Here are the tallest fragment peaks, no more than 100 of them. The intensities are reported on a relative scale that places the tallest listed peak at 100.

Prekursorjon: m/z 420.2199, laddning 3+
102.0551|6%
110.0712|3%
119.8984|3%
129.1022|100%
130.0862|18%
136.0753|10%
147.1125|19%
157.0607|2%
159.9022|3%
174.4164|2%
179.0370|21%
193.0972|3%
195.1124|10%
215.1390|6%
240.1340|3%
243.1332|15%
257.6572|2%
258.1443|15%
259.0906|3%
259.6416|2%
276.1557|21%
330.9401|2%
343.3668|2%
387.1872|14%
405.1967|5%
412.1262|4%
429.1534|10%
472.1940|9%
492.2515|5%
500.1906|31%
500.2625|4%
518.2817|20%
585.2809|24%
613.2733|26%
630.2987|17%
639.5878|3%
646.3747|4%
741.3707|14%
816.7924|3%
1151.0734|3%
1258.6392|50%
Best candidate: C(pyrocam)REALKLEEK (prob. 70%); other (prob. 30%)
Peak annotations: 102.0551 (immonium E) | 129.1022 (y1-H2O) | 130.0862 (y1-NH3) | 147.1125 (y1) | 215.1390 (LE-CO internal) | 243.1332 (LE internal) | 258.1443 (y2-H2O) | 259.0906 (EE internal) | 259.6416 (y4^2) | 276.1557 (y2) | 387.1872 (y3-H2O) | 405.1967 (y3) | 412.1262 (b3-NH3) | 429.1534 (b3) | 472.1940 (a4) | 492.2515 (b8^2) | 500.1906 (b4) | 518.2817 (y4) | 585.2809 (a5) | 613.2733 (b5) | 646.3747 (y5) | 741.3707 (b6) | 1258.6392 (precursor)

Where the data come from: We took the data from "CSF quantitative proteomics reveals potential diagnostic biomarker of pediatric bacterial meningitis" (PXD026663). Organism: Homo sapiens. Label-free proteomics of cerebrospinal fluid from children with bacterial meningitis, viral meningitis and non-infected hospital controls. The aim is to find proteins that distinguish bacterial meningitis from the other groups as diagnostic biomarkers. Conditions of this sample: material: cerebrospinal fluid. Proteolysis: trypsin. Tandem mass spectra were obtained on Q Exactive. These are deconvoluted peaks, so an ion of higher charge, the precursor included, can appear at its 1+ m/z.